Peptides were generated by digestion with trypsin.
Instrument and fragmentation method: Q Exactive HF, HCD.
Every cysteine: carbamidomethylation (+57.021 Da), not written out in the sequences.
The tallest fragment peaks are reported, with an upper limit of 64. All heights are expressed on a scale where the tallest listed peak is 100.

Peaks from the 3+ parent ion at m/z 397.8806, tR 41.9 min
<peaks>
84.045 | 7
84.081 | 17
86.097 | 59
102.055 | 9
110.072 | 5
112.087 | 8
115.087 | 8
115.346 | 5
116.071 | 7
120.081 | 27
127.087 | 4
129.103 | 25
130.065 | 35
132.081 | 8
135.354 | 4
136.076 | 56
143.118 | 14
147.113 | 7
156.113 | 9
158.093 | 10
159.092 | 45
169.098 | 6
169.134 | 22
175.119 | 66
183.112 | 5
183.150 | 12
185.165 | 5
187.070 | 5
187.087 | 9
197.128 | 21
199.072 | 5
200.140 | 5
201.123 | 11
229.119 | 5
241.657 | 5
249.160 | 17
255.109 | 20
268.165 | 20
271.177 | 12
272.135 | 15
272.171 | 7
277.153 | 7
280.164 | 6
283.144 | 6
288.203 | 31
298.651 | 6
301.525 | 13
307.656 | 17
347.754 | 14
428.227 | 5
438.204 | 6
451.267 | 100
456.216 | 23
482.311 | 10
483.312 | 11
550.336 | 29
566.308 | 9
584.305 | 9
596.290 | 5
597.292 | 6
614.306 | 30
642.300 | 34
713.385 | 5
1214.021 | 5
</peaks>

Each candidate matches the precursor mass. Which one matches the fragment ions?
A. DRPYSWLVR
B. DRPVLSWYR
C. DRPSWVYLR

DRPSWVYLR (C). For the b and y ions, the match counts are 2 for A, 2 for B and 7 for C.

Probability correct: 99%
Fragment matches:
- y3, 451.267
- y1, 175.119
- Imm-L/I, 86.097
- Imm-Y, 136.076
- Imm-W, 159.092
- b5, 642.300
- y2, 288.203
- a5, 614.306
- y4, 550.336
- b4, 456.216
- b2-NH3, 255.109
- int. YL-CO, 249.160
- b2, 272.135
- y2-NH3, 271.177
- y1-NH3, 158.093
- Imm-R-NH3, 112.087
- int. YL, 277.153
- a4, 428.227